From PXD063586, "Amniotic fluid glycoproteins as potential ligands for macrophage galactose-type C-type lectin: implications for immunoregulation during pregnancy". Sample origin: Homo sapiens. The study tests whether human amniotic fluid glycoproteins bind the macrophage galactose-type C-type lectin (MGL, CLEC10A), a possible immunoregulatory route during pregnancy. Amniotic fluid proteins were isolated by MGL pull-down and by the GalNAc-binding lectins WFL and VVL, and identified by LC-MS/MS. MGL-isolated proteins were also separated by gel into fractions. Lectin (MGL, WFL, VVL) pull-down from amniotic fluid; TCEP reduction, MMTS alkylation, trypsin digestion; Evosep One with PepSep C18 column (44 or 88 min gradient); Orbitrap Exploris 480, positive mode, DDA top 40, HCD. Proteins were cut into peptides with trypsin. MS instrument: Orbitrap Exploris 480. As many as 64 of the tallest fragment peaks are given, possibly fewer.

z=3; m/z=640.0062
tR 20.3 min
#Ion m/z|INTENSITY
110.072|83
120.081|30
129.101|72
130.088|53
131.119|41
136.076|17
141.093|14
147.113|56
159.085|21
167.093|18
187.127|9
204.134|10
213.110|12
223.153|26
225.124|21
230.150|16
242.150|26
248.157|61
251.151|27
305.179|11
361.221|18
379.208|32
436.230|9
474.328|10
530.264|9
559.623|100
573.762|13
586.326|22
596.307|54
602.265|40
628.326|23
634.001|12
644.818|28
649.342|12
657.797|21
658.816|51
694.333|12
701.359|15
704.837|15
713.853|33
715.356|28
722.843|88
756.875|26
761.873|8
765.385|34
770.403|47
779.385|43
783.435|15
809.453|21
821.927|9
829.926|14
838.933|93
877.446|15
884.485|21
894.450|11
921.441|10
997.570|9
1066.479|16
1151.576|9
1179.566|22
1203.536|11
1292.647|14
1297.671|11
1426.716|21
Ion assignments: no assignments
Best candidate: not identified
Observed mass: 1916.997 Da